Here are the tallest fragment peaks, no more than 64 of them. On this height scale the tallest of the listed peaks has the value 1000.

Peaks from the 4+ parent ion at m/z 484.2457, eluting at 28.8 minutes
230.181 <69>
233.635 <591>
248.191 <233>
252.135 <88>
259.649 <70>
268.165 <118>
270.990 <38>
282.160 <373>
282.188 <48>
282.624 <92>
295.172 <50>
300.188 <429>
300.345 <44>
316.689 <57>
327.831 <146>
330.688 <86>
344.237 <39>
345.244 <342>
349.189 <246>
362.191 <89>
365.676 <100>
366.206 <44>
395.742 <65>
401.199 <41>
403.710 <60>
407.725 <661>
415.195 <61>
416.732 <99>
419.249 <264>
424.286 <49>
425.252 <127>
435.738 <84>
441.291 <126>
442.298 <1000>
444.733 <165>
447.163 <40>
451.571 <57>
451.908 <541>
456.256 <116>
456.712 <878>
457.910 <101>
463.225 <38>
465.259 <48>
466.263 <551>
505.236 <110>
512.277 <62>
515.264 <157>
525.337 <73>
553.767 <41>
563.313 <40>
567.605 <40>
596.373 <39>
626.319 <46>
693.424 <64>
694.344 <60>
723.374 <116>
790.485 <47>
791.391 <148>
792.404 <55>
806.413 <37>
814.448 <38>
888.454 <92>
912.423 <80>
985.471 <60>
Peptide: TK(+4)DPTHDVK(+4)T(ph)PNTETR(+6)
How sure: 0.40
Other possibilities: none of these (0.60)
Assigned peaks:
m/z 282.188: y2
m/z 512.277: y4
m/z 626.319: y5
m/z 723.374: y6
m/z 362.191: y6^2
m/z 694.344: y11^2
m/z 463.225: y11^3
m/z 567.605: y14^3
m/z 806.413: y7-98
m/z 403.710: y7-98^2

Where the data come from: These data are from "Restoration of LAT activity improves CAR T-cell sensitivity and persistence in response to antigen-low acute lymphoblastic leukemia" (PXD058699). The sample was taken from Homo sapiens. The digesting enzyme was trypsin. Mass spectrometer: Q Exactive HF-X. Fragmentation method: HCD.